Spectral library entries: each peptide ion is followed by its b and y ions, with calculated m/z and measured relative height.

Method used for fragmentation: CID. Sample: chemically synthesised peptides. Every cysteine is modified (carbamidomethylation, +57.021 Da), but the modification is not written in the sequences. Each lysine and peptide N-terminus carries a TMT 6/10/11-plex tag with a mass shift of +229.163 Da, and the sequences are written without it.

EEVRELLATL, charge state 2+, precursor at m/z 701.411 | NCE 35
233.15 7 y2+
359.21 16 b1+
436.74 22 b5++
457.79 14 y8++
488.26 51 b2+
493.28 26 b6++
549.82 37 b7++
585.34 46 b8++
587.32 14 b3+
635.86 100 b9++
743.42 5 b4+
815.50 5 y7+
872.47 4 b5+
914.57 47 y8+
985.55 7 b6+
1043.61 14 y9+
1098.64 12 b7+
1169.67 15 b8+
1270.72 1 b9+

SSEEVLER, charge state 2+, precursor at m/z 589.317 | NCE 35
175.12 18 y1+
304.16 3 y2+
317.20 9 b1+
404.23 6 b2+
417.25 5 y3+
516.31 61 y4+
533.28 35 b3+
645.36 31 y5+
662.32 100 b4+
761.39 92 b5+
774.40 7 y6+
861.43 20 y7+
874.47 58 b6+
1003.51 70 b7+

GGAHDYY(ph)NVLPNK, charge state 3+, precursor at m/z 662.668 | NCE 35
294.19 6 y3++
334.17 1 b5++
350.73 3 y4++
376.28 4 y1+
415.25 2 b3+
490.32 4 y2+
537.22 6 b7++
552.31 2 b4+
587.37 100 y3+
594.24 44 b8++
643.77 99 b9++
700.46 89 y4+
799.52 2 y5+
805.86 1 b12++
913.57 2 y6+
1286.54 2 b9+
1399.62 2 b10+

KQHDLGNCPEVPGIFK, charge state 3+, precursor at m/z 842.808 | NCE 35
376.28 14 y1+
395.75 2 y5++
426.78 2 b3++
445.29 2 y6++
484.29 30 b4++
523.34 11 y2+
540.83 5 b5++
558.34 2 y8++
569.34 3 b6++
587.43 4 b1+
626.36 15 b7++
636.43 4 y3+
638.35 4 y9++
693.45 7 y4+
706.38 20 b8++
715.49 4 b2+
723.88 2 y11++
754.91 4 b9++
780.43 4 y12++
790.50 100 y5+
819.43 32 b10++
852.55 3 b3+
868.96 91 b11++
889.57 8 y6+
906.47 2 y14++
917.49 5 b12++
946.00 2 b13++
967.57 7 b4+
970.50 1 y15++
1002.54 3 b14++
1018.61 2 y7+
1076.07 2 b15++
1080.66 2 b5+
1115.67 18 y8+
1137.68 2 b6+
1251.72 2 b7+
1275.70 3 y9+
1389.74 1 y10+
1411.75 1 b8+
1446.76 2 y11+
1559.85 4 y12+
1736.92 2 b11+

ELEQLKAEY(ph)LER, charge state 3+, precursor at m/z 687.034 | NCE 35
304.16 1 y2+
359.21 4 b1+
417.25 1 y3+
472.30 2 b2+
600.37 21 b6++
601.34 11 b3+
609.31 7 y7++
635.89 8 b7++
660.28 100 y4+
665.85 8 y8++
700.41 17 b8++
729.40 4 b4+
789.32 2 y5+
821.93 11 b9++
842.48 4 b5+
850.94 7 y11++
860.35 7 y6+
878.47 8 b10++
942.99 23 b11++
1217.61 1 y7+

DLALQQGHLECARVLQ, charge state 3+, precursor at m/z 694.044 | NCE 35
260.16 3 y2+
345.20 8 b1+
458.28 7 b2+
494.77 2 y8++
515.33 11 y4+
529.32 38 b3+
546.80 100 b8++
563.30 30 y9++
586.37 11 y5+
591.81 15 y10++
603.35 49 b9++
642.40 36 b4+
655.84 13 y11++
667.87 66 b10++
719.86 3 y12++
746.40 49 y6+
747.88 26 b11++
770.46 38 b5+
776.41 3 y13++
783.40 8 b12++
811.93 8 y14++
861.45 13 b13++
868.47 11 y15++
875.44 98 y7+
898.52 28 b6+
910.99 28 b14++
955.54 48 b7+
967.53 56 b15++
988.52 67 y8+
1092.60 2 b8+
1125.58 11 y9+
1182.60 16 y10+
1310.66 3 y11+

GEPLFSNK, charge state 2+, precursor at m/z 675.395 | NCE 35
287.19 12 b1+
376.28 10 y1+
416.23 65 b2+
467.78 2 y6++
490.32 9 y2+
513.29 4 b3+
577.35 26 y3+
626.37 13 b4+
724.42 21 y4+
773.44 13 b5+
837.50 4 y5+
860.47 5 b6+
934.56 100 y6+
974.51 7 b7+
1063.60 3 y7+

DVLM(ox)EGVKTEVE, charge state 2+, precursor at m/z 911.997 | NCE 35
345.20 39 b1+
444.27 34 b2+
557.35 43 b3+
673.89 35 b8++
704.39 12 b4+
724.42 19 b9++
788.94 100 b10++
833.43 32 b5+
834.48 55 y5+
838.47 84 b11++
890.45 12 b6+
933.55 9 y6+
989.52 19 b7+
990.57 75 y7+
1119.61 27 y8+
1266.64 14 y9+
1346.78 2 b8+
1379.73 11 y10+
1478.80 10 y11+
1576.87 2 b10+

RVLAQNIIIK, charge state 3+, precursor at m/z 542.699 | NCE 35
193.64 1 b1++
243.17 1 b2++
299.72 1 b3++
301.73 1 y3++
335.23 3 b4++
376.28 43 y1+
386.27 2 b1+
399.26 12 b5++
456.28 100 b6++
479.32 2 y6++
485.34 2 b2+
489.36 88 y2+
512.83 82 b7++
514.84 5 y7++
569.37 84 b8++
598.42 2 b3+
602.44 83 y3+
625.91 13 b9++
669.46 3 b4+
715.53 11 y4+
797.52 6 b5+
829.57 5 y5+
911.56 13 b6+
1024.65 8 b7+
1137.73 2 b8+
1250.81 1 b9+

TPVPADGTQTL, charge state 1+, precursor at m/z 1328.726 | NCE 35
527.34 21 b3+
695.43 6 b5+
802.39 41 y8+
810.46 100 b6+
867.48 5 b7+
968.53 7 b8+
998.52 23 y10+
1096.58 14 b9+
1197.63 12 b10+

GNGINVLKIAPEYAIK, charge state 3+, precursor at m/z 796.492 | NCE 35
287.19 4 b1+
376.28 15 y1+
401.23 5 b2+
475.28 2 y6++
489.36 8 y2+
510.80 2 y7++
560.40 7 y3+
567.34 1 y8++
627.90 42 b8++
684.44 64 b9++
685.38 14 b5+
719.96 8 b10++
723.46 14 y4+
745.97 19 y9++
768.49 14 b11++
784.45 13 b6+
802.51 2 y10++
852.05 5 y11++
852.50 4 y5+
897.54 2 b7+
909.07 4 y12++
914.54 2 b13++
949.56 80 y6+
965.61 4 y13++
994.12 100 y14++
1006.60 9 b15++
1020.59 31 y7+
1051.14 2 y15++
1133.68 14 y8+
1490.93 2 y9+